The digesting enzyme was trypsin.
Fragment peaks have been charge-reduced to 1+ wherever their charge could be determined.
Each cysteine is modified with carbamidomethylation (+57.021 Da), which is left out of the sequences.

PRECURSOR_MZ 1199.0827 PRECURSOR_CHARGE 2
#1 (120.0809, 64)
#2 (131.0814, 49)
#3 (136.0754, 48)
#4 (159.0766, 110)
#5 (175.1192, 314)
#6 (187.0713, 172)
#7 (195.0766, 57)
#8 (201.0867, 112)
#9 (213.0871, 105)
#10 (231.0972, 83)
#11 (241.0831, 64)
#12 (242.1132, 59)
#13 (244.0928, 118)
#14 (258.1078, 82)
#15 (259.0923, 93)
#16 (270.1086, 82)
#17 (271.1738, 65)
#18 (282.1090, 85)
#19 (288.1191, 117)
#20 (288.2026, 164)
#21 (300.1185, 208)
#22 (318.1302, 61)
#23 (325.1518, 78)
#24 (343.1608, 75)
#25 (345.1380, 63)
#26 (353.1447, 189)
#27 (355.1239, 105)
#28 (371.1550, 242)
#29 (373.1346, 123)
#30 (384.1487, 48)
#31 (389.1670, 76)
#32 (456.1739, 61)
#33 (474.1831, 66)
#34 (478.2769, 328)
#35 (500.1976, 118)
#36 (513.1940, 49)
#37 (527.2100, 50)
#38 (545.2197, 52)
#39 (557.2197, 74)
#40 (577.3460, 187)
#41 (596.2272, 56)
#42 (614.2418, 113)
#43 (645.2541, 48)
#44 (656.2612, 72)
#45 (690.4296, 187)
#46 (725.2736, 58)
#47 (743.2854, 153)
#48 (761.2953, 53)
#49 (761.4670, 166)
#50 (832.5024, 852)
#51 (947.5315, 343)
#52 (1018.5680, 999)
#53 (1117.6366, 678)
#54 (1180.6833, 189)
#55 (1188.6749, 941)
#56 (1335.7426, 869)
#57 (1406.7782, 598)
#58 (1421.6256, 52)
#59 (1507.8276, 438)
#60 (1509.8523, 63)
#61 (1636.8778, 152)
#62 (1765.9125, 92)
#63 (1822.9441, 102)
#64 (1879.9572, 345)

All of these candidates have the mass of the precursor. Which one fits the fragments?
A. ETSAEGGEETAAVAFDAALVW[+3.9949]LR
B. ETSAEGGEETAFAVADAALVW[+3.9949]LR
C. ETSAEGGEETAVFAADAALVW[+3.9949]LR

(B)

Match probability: 90%
Fragment matches:
| m/z | ion |
|---|---|
| 120.08 | imm F |
| 131.08 | internal SA-CO |
| 159.08 | internal SA |
| 175.12 | y1+ |
| 187.07 | internal EG |
| 201.09 | internal AE |
| 213.09 | b2-H2O+ |
| 231.10 | b2+ |
| 241.08 | internal EE-H2O |
| 244.09 | internal EGG |
| 258.11 | internal AEG |
| 259.09 | internal EE |
| 270.11 | internal SAE-H2O |
| 271.17 | y2-NH3+ |
| 288.12 | internal SAE |
| 288.20 | y2+ |
| 300.12 | b3-H2O+ |
| 318.13 | b3+ |
| 345.14 | internal SAEG |
| 371.16 | b4-H2O+ |
| 373.13 | internal EGGE |
| 389.17 | b4+ |
| 478.28 | y3+ |
| 500.20 | b5-H2O+ |
| 557.22 | b6-H2O+ |
| 577.35 | y4+ |
| 614.24 | b7-H2O+ |
| 690.43 | y5+ |
| 743.29 | b8-H2O+ |
| 761.30 | b8+ |
| 761.47 | y6+ |
| 832.50 | y7+ |
| 947.53 | y8+ |
| 1018.57 | y9+ |
| 1117.64 | y10+ |
| 1188.67 | y11+ |
| 1335.74 | y12+ |
| 1406.78 | y13+ |
| 1507.83 | y14+ |
| 1636.88 | y15+ |
| 1765.91 | y16+ |
| 1822.94 | y17+ |
| 1879.96 | y18+ |